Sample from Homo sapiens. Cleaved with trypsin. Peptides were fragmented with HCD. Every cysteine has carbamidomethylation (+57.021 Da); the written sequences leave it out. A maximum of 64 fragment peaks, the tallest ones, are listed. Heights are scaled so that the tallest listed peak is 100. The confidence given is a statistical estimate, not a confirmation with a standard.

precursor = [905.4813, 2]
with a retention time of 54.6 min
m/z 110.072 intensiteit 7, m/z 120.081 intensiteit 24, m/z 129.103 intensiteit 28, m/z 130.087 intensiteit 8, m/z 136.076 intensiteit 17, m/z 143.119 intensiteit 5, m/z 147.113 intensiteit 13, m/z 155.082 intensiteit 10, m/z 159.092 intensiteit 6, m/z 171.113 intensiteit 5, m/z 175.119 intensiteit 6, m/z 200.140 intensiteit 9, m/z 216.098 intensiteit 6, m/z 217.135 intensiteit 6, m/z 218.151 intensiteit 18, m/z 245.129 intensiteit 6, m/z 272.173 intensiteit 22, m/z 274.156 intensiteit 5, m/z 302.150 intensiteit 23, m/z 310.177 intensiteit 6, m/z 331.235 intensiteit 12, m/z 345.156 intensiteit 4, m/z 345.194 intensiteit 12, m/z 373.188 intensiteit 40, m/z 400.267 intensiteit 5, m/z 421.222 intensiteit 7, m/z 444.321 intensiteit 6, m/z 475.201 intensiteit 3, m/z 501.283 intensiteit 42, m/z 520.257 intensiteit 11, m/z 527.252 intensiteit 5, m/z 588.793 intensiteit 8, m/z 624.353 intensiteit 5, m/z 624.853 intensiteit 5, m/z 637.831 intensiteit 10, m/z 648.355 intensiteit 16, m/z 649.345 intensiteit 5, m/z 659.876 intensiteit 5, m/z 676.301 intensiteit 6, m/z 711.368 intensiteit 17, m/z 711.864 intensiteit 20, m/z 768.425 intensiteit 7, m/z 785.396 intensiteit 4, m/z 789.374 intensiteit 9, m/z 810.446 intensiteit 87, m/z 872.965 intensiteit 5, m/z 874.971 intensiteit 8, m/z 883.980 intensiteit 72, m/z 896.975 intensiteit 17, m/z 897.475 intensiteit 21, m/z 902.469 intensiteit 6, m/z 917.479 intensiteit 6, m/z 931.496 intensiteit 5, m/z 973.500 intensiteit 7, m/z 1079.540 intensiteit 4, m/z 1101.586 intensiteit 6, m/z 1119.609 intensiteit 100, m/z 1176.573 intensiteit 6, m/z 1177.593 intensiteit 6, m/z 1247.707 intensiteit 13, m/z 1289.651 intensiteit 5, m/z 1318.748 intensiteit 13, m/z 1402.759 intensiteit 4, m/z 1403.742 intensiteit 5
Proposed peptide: (carb)-FPGFAKPGTEQYLLAK 99%
Mods: carbamylation on the N-terminus
Precursor error: +1.1 ppm
Intensity explained: 59%
From protein: Sorting nexin-9 (SNX9, Q9Y5X1)
Residues the ladder does not order: P2-G3, P7-Y12
Identified fragments: 1119.609 y10+; 810.446 y15++; 501.283 int(PGFAK); 373.188 int(PGFA); 129.103 y1-H2O+; 120.081 immonium F; 302.150 int(PGF); 897.475 precursor-NH3++ isotope; 218.151 y2+; 136.076 immonium Y; 896.975 precursor-NH3++; 147.113 y1+; 1318.748 y12+; 1247.707 y11+; 331.235 y3+; 200.140 y2-H2O+; 130.087 y1-NH3+; 1101.586 y10-H2O+; 444.321 y4+; 676.301 int(PGTEQY); 624.853 y11++ isotope; 659.876 y12++; 624.353 y11++; 345.156 b3+